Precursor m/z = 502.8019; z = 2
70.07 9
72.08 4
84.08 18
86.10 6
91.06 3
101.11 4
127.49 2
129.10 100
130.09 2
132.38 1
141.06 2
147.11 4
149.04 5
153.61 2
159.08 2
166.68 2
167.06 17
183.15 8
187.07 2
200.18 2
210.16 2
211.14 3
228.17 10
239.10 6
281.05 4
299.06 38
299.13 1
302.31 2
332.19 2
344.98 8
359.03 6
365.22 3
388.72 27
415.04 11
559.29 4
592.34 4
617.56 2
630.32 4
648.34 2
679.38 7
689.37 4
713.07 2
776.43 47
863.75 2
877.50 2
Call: KVPSGGLFAK with an M+1 precursor
Confidence: 99%
Alternatives: -
Explained intensity: 65%
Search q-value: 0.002
Protein's organism: Craspedostauros australis
Observed mass: 1003.589 Da (M+1 peak)
Order not fixed by the main ion series: K1-V2, G5-L7, F8-A9
Identified fragments: {"70.07": "immonium P", "72.08": "immonium V", "84.08": "immonium K-NH3", "86.10": "immonium L/I", "101.11": "a(1)", "129.10": "y(1)-H2O", "130.09": "y(1)-NH3", "147.11": "y(1)", "210.16": "b(2)-H2O", "211.14": "b(2)-NH3", "228.17": "b(2)", "299.13": "int. PSGG", "365.22": "y(3)", "388.72": "y(8) 2+", "559.29": "int. PSGGLF", "592.34": "y(6)", "679.38": "y(7)", "776.43": "y(8)"}

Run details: The biological material was derived from Craspedostauros australis. The sample: material: frustule (cell wall) extract. The proteins underwent trypsin digestion. The instrument was Q Exactive HF.